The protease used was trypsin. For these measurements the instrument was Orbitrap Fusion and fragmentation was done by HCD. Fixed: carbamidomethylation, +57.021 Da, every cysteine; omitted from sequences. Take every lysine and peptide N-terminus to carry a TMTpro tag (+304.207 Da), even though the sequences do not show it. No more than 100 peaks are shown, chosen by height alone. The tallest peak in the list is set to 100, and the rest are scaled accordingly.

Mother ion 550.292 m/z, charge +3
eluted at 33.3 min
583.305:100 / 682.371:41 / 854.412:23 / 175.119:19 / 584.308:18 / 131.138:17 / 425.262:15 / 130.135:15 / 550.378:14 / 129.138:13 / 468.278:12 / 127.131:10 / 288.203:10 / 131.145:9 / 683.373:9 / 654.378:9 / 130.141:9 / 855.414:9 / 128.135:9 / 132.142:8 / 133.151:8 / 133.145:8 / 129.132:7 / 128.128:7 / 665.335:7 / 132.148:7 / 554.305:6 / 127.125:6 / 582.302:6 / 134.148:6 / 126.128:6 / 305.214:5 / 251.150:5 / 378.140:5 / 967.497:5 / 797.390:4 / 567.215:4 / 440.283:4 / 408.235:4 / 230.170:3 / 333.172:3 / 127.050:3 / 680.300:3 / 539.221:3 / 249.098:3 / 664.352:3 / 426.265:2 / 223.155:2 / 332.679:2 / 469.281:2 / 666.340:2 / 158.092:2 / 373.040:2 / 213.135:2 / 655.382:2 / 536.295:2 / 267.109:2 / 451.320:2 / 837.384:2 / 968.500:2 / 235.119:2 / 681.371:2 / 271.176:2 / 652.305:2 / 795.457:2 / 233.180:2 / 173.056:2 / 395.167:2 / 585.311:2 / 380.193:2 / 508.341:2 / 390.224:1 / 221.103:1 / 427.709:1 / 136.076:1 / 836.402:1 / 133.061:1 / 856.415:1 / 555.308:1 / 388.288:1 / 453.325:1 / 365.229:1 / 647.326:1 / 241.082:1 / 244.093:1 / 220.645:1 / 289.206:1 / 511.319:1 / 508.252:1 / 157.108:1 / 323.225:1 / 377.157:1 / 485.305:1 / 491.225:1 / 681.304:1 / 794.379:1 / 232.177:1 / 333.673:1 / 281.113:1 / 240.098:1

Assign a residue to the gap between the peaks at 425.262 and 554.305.
Measured gap 129.043 versus residue mass 129.043: a match to glutamate (E).

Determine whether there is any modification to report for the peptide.
Modifications to report: none.

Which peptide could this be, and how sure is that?
YDVIGDQEHLR (near certain, 99%)

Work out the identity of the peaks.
[(175.119, "y_1"), (288.203, "y_2"), (425.262, "y_3"), (213.135, "y_3²⁺"), (554.305, "y_4"), (797.390, "y_6"), (854.412, "y_7"), (427.709, "y_7²⁺"), (468.278, "b_1"), (583.305, "b_2"), (682.371, "b_3"), (795.457, "b_4"), (967.497, "b_6"), (157.108, "y_1-H2O"), (158.092, "y_1-NH3"), (271.176, "y_2-NH3"), (408.235, "y_3-NH3"), (536.295, "y_4-H2O"), (665.335, "y_5-NH3"), (332.679, "y_5-H2O²⁺"), (333.172, "y_5-NH3²⁺"), (836.402, "y_7-H2O"), (837.384, "y_7-NH3"), (440.283, "a_1"), (654.378, "a_3"), (173.056, "internal GD"), (223.155, "internal HL-CO"), (244.093, "internal DQ"), (249.098, "internal EH-H2O"), (251.150, "internal HL"), (267.109, "internal EH"), (377.157, "internal QEH-H2O"), (380.193, "internal EHL"), (395.167, "internal QEH"), (508.252, "internal QEHL"), (136.076, "immonium Y"), (305.214, "intact tag"), (126.128, "reporter"), (127.125, "reporter"), (127.131, "reporter"), (128.128, "reporter"), (128.135, "reporter"), (129.132, "reporter"), (129.138, "reporter"), (130.135, "reporter"), (130.141, "reporter"), (131.138, "reporter"), (131.145, "reporter"), (132.142, "reporter"), (132.148, "reporter"), (133.145, "reporter"), (133.151, "reporter"), (134.148, "reporter"), (289.206, "y_2 iso1"), (333.673, "y_5-NH3²⁺ iso1"), (426.265, "y_3 iso1"), (469.281, "b_1 iso1"), (555.308, "y_4 iso1"), (584.308, "b_2 iso1"), (585.311, "b_2 iso2"), (655.382, "a_3 iso1"), (666.340, "y_5-NH3 iso1"), (683.373, "b_3 iso1"), (855.414, "y_7 iso1"), (856.415, "y_7 iso2"), (968.500, "b_6 iso1")]

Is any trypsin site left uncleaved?
There are none.

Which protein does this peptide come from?
Rap1 GTPase-activating protein (Rap1gap, A0A8I5ZN32), residues 182 to 192.

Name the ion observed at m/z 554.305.
m/z: 554.305 | Ion: y_4 | Description: the last 4 residues (EHLR), charge 1+